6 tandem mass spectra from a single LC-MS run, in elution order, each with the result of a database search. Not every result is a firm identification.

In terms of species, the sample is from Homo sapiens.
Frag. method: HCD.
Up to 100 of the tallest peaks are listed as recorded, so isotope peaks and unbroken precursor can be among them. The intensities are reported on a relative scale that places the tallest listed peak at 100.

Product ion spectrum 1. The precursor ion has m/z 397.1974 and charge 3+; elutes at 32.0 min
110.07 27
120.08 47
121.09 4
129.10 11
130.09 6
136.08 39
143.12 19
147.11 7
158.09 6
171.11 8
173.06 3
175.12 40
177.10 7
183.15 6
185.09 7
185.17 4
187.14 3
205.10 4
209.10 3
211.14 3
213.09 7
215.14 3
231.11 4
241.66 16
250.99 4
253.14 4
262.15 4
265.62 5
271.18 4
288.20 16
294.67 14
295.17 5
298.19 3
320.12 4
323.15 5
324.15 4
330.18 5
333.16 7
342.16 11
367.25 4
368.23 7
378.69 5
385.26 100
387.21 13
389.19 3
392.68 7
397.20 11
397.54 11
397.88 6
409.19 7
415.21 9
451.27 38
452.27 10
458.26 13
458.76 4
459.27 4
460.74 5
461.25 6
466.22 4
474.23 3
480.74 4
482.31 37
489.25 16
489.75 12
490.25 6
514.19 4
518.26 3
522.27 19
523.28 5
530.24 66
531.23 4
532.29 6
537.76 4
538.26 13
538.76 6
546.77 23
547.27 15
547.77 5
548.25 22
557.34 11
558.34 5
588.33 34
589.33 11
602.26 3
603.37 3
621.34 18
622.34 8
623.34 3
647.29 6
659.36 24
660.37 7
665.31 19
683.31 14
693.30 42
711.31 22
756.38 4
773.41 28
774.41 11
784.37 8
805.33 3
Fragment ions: 175.12: y1 +R | 288.20: y2 +L | 451.27: y3 +Y | 588.33: y4 +H | 294.67: y4²⁺ | 659.36: y5 +A | 330.18: y5²⁺ | 773.41: y6 +N | 387.21: y6²⁺ | 460.74: y7²⁺ +F | 489.25: y8²⁺ +G | 546.77: y9²⁺ +N[+0.9840] | 213.09: b2 +PN[+0.9840] | 602.26: b6 | 158.09: y1-NH3 | 271.18: y2-NH3 | 756.38: y6-NH3 | 480.74: y8-NH3²⁺ | 538.26: y9-NH3²⁺ | 514.19: b5-NH3 | 185.09: a2 | 397.20: p³⁺ | 320.12: internal-N[+0.9840]GF | 333.16: internal-FNA | 110.07: imm(H) | 120.08: imm(F) | 136.08: imm(Y) | 121.09: imm(F) isotope | 295.17: y4²⁺ isotope | 452.27: y3 isotope | 489.75: y8²⁺ isotope | 490.25: y8²⁺ 2nd isotope | 538.76: y9-NH3²⁺ isotope | 547.27: y9²⁺ isotope | 547.77: y9²⁺ 2nd isotope | 589.33: y4 isotope | 660.37: y5 isotope | 774.41: y6 isotope
Peptide candidates:
#1 PN[+0.9840]GFNAHYLR (confidence 99%)
Protein match: Galactosylceramide sulfotransferase (GAL3ST1, Q99999); Residues: 206-215; Protein's organism: Homo sapiens

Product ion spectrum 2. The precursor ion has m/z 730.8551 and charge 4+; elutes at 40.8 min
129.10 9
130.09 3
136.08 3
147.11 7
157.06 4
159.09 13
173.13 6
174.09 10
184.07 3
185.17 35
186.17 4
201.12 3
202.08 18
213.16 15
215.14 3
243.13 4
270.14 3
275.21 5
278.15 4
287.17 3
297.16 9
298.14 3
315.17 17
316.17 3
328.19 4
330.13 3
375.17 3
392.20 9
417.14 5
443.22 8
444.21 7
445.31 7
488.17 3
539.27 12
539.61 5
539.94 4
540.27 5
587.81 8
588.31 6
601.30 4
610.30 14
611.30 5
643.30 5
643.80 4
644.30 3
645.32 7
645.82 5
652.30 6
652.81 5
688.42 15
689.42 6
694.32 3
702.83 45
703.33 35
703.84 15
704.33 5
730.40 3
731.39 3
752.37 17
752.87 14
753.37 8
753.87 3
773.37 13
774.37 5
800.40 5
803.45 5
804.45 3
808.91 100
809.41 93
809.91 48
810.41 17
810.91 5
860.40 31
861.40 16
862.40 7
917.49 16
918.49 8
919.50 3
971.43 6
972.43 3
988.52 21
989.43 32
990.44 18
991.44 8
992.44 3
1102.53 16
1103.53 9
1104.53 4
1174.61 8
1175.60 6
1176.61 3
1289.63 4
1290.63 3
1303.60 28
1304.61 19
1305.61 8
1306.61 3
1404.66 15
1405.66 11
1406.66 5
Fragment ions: 147.11: y1 +K | 275.21: y2 +K | 445.31: y4 +GL | 688.42: y6 +GW | 803.45: y7 +D | 917.49: y8 +N | 988.52: y9 +A | 1174.61: y10 +W | 587.81: y10²⁺ | 1289.63: y11 +D | 645.32: y11²⁺ | 1404.66: y12 +D | 702.83: y12²⁺ | 752.37: y13²⁺ +V | 808.91: y14²⁺ +I | 539.61: y14³⁺ | 129.10: y1-H2O | 130.09: y1-NH3 | 694.32: y12-NH3²⁺ | 800.40: y14-NH3²⁺ | 185.17: internal-IV-CO | 213.16: internal-IV | 328.19: internal-IVD | 330.13: internal-VDD | 417.14: internal-DDW | 443.22: internal-IVDD | 159.09: imm(W) | 186.17: internal-IV-CO isotope | 539.94: y14³⁺ isotope | 588.31: y10²⁺ isotope | 645.82: y11²⁺ isotope | 689.42: y6 isotope | 703.33: y12²⁺ isotope | 703.84: y12²⁺ 2nd isotope | 704.33: y12²⁺ 3rd isotope | 752.87: y13²⁺ isotope | 753.37: y13²⁺ 2nd isotope | 753.87: y13²⁺ 3rd isotope | 804.45: y7 isotope | 809.41: y14²⁺ isotope | 809.91: y14²⁺ 2nd isotope | 810.41: y14²⁺ 3rd isotope | 918.49: y8 isotope | 919.50: y8 2nd isotope | 1175.60: y10 isotope | 1176.61: y10 2nd isotope | 1290.63: y11 isotope | 1405.66: y12 isotope | 1406.66: y12 2nd isotope
Peptide candidates:
#1 [+43.0058]-DNFIIC[+57.0215]ADRRIVDDWANDGWGLKK (confidence 90%)
Protein match: Calnexin (CANX, P27824); Residues: 436-459; Protein's organism: Homo sapiens

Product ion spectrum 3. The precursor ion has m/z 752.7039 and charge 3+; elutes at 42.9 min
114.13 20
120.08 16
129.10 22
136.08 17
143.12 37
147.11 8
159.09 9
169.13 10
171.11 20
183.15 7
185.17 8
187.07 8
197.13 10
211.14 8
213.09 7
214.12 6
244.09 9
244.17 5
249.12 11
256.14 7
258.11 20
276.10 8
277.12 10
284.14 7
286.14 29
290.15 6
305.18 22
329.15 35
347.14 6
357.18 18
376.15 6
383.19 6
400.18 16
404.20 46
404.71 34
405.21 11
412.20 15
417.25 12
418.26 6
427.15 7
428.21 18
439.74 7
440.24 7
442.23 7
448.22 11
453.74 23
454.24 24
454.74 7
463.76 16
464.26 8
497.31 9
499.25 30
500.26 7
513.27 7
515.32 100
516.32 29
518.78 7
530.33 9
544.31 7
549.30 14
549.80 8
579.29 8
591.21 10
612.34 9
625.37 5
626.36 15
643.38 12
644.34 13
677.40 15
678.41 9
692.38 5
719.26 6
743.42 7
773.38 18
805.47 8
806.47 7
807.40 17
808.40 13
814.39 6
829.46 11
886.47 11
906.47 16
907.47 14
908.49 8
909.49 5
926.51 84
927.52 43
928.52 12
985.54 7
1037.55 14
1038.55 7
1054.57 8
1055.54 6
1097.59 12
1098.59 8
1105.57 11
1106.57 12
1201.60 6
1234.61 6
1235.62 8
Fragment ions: 147.11: y1 +K | 305.18: y3 +GT | 515.32: y5 +PL | 643.38: y6 +Q | 829.46: y7 +W | 926.51: y8 +P | 463.76: y8²⁺ | 1054.57: y9 +Q | 1201.60: y10 +M[+15.9949] | 171.11: b2 +AV | 286.14: b3 +D | 357.18: b4 +A | 428.21: b5 +A | 499.25: b6 +A | 612.34: b7 +I | 129.10: y1-H2O | 497.31: y5-H2O | 625.37: y6-H2O | 626.36: y6-NH3 | 1037.55: y9-NH3 | 518.78: y9-H2O²⁺ | 143.12: a2 | 183.15: internal-PL-CO | 187.07: internal-DA | 211.14: internal-PL | 214.12: internal-AAA | 244.09: internal-QD | 256.14: internal-PW-CO | 258.11: internal-DAA | 276.10: internal-M[+15.9949]Q | 284.14: internal-PW | 329.15: internal-DAAA | 347.14: internal-AM[+15.9949]Q | 412.20: internal-QPW | 159.09: imm(W) | 464.26: y8²⁺ isotope | 500.26: b6 isotope | 516.32: y5 isotope | 927.52: y8 isotope | 928.52: y8 2nd isotope | 1038.55: y9-NH3 isotope
Peptide candidates:
#1 AVDAAAIQDEAM[+15.9949]QPWQPLGTK (confidence 99%)
Protein match: Galactosylceramide sulfotransferase (GAL3ST1, Q99999); Residues: 351-371; Protein's organism: Homo sapiens

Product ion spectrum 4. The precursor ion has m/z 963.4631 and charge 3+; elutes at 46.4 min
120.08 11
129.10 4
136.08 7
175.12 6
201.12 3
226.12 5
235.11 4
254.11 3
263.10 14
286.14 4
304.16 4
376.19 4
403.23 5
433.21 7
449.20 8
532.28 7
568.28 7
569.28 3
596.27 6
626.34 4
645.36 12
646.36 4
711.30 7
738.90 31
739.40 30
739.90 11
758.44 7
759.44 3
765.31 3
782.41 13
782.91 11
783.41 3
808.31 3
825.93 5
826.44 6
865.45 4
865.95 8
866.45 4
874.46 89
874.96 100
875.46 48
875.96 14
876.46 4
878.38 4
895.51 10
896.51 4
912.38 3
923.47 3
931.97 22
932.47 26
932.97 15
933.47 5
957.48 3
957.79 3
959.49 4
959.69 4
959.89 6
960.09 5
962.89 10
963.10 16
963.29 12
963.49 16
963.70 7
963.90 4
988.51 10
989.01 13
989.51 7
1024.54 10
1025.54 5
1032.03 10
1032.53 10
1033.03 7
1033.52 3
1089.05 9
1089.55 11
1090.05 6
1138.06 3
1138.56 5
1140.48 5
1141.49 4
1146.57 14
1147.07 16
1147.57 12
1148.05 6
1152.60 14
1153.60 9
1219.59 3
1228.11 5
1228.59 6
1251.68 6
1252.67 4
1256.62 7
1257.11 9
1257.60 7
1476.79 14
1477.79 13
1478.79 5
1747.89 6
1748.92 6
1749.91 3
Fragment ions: 175.12: y1 +R | 304.16: y2 +E | 403.23: y3 +V | 532.28: y4 +E | 645.36: y5 +L | 758.44: y6 +I | 895.51: y7 +H | 1024.54: y8 +E | 1152.60: y9 +Q | 1251.68: y10 +V | 626.34: y10²⁺ | 1476.79: y12 +PQ | 738.90: y12²⁺ | 782.41: y13²⁺ +S | 825.93: y14²⁺ +S | 1747.89: y15 +P | 874.46: y15²⁺ | 931.97: y16²⁺ +D | 988.51: y17²⁺ +L | 1032.03: y18²⁺ +S | 1089.05: y19²⁺ +N | 1146.57: y20²⁺ +D | 1228.11: y21²⁺ +Y | 1256.62: y22²⁺ +G | 263.10: b2 +FD | 376.19: b3 +L | 433.21: b4 +G | 596.27: b5 +Y | 711.30: b6 +D | 912.38: b8 +NS | 1140.48: b10 +LD | 865.45: y15-H2O²⁺ | 865.95: y15-NH3²⁺ | 923.47: y16-NH3²⁺ | 1138.06: y20-NH3²⁺ | 1219.59: y21-NH3²⁺ | 808.31: b7-NH3 | 235.11: a2 | 568.28: a5 | 201.12: internal-SL | 226.12: internal-PQ | 286.14: internal-DLG | 449.20: internal-DLGY | 120.08: imm(F) | 136.08: imm(Y) | 569.28: a5 isotope | 646.36: y5 isotope | 739.40: y12²⁺ isotope | 739.90: y12²⁺ 2nd isotope | 759.44: y6 isotope | 782.91: y13²⁺ isotope | 783.41: y13²⁺ 2nd isotope | 826.44: y14²⁺ isotope | 866.45: y15-NH3²⁺ isotope | 874.96: y15²⁺ isotope | 875.46: y15²⁺ 2nd isotope | 875.96: y15²⁺ 3rd isotope | 896.51: y7 isotope | 932.47: y16²⁺ isotope | 932.97: y16²⁺ 2nd isotope | 933.47: y16²⁺ 3rd isotope | 989.01: y17²⁺ isotope | 989.51: y17²⁺ 2nd isotope | 1025.54: y8 isotope | 1032.53: y18²⁺ isotope | 1033.03: y18²⁺ 2nd isotope | 1089.55: y19²⁺ isotope | 1090.05: y19²⁺ 2nd isotope | 1138.56: y20-NH3²⁺ isotope | 1141.49: b10 isotope | 1147.07: y20²⁺ isotope | 1147.57: y20²⁺ 2nd isotope | 1153.60: y9 isotope | 1252.67: y10 isotope | 1477.79: y12 isotope | 1478.79: y12 2nd isotope
Peptide candidates:
#1 FDLGYDNSLDPSSPQVQEHILEVER picked at isotope +1 (confidence 90%)
Protein match: Galactosylceramide sulfotransferase (GAL3ST1, Q99999); Residues: 220-244; Protein's organism: Homo sapiens

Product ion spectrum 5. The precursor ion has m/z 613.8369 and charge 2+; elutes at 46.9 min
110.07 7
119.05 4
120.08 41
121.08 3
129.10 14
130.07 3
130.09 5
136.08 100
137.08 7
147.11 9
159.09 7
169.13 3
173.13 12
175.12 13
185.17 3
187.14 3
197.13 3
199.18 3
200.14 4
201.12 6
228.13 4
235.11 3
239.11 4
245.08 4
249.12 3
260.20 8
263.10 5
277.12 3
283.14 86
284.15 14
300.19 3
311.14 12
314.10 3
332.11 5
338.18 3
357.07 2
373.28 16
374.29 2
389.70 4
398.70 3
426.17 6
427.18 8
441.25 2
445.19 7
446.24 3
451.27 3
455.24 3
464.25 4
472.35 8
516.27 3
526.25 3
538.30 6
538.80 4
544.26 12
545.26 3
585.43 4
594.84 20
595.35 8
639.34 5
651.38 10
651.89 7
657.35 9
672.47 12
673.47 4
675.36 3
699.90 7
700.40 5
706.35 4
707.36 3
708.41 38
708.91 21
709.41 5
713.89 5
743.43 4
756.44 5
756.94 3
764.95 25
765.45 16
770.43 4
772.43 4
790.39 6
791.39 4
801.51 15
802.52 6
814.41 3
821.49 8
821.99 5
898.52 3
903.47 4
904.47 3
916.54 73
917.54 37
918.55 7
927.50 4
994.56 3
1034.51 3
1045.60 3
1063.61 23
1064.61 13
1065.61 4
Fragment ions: 147.11: y1 +K | 260.20: y2 +L | 373.28: y3 +L | 472.35: y4 +V | 585.43: y5 +L | 672.47: y6 +S | 801.51: y7 +E | 916.54: y8 +D | 1063.61: y9 +F | 311.14: b2 +YF | 426.17: b3 +D | 129.10: y1-H2O | 130.09: y1-NH3 | 898.52: y8-H2O | 1045.60: y9-H2O | 283.14: a2 | 235.11: internal-FD-CO | 245.08: internal-DE | 263.10: internal-FD | 300.19: internal-SLV | 314.10: internal-DES-H2O | 332.11: internal-DES | 445.19: internal-DESL | 120.08: imm(F) | 136.08: imm(Y) | 121.08: imm(F) isotope | 137.08: imm(Y) isotope | 284.15: a2 isotope | 374.29: y3 isotope | 673.47: y6 isotope | 917.54: y8 isotope | 918.55: y8 2nd isotope | 1064.61: y9 isotope | 1065.61: y9 2nd isotope
Peptide candidates:
#1 YFDESLVLLK (confidence 99%)
Protein match: Galactosylceramide sulfotransferase (GAL3ST1, Q99999); Residues: 254-263; Protein's organism: Homo sapiens
Looks chimeric with: LSGELYGRATAWNMLDSHLYR (4+, m/z 614.06): 175.12: y1 | 201.12: b2 | 338.18: y2 | 451.27: y3 | 675.36: y5 | 790.39: y6 | 903.47: y7 | 1034.51: y8

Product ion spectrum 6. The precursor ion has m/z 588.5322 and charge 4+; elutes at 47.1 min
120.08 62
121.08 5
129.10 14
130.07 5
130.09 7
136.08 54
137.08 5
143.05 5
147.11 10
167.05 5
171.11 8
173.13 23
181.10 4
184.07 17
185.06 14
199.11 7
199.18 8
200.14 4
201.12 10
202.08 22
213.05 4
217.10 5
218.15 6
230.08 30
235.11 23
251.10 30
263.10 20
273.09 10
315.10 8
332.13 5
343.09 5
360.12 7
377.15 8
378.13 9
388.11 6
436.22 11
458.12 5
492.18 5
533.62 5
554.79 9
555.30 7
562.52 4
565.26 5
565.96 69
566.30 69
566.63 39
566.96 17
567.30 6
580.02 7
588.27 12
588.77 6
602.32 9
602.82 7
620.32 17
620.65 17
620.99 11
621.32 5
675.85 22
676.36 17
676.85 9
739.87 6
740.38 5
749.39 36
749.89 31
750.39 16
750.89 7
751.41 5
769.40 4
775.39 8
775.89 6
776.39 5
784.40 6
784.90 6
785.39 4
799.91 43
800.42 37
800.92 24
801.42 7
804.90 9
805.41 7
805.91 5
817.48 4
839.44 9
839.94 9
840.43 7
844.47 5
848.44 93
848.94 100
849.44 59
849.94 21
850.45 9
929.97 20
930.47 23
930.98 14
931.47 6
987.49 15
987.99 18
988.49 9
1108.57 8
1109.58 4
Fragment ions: 230.08: b2 +ND | 377.15: b3 +F | 492.18: b4 +D | 213.05: b2-NH3 | 360.12: b3-NH3 | 202.08: a2 | 120.08: imm(F) | 136.08: imm(Y) | 121.08: imm(F) isotope | 137.08: imm(Y) isotope
Peptide candidates:
#1 NDFDYPTFFARSLVQDYRP (confidence 60%)